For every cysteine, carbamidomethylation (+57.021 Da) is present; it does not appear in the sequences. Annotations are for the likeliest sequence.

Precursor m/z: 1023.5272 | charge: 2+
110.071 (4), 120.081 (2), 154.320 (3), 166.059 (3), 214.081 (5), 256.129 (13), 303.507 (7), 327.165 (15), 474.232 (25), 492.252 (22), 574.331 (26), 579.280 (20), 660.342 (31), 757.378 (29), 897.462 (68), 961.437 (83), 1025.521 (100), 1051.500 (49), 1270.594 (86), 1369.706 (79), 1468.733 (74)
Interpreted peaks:
m/z 574.331: y5+
m/z 1051.500: y10+
m/z 256.129: b3+ +(fo)-VGA
m/z 492.252: b5+ +VH
m/z 579.280: b6+ +S
m/z 660.342: b7-H2O+
m/z 110.071: Imm-H
m/z 120.081: Imm-F
ID: (fo)-VGAVHSVVFAGFSADSLAQR
Confidence: less likely
Competing matches: none found
Measured neutral mass: 2045.040 Da

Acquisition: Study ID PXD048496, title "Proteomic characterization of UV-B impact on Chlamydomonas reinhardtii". The biological source of the sample is Chlamydomonas reinhardtii. The study examines how UV-B exposure changes the proteome of the green alga Chlamydomonas reinhardtii, with attention to photoprotection and light-harvesting complex proteins. Cells were exposed to UV-B or kept under a UV-B-blocking filter, both under dim white light, for 16 h, in three biological replicates each. Sample conditions: material: cells, membrane-enriched pellet; treatment: UV-B; time: 16 h; medium: High Salt Medium. The digesting enzyme was trypsin. Instrument = Q Exactive HF.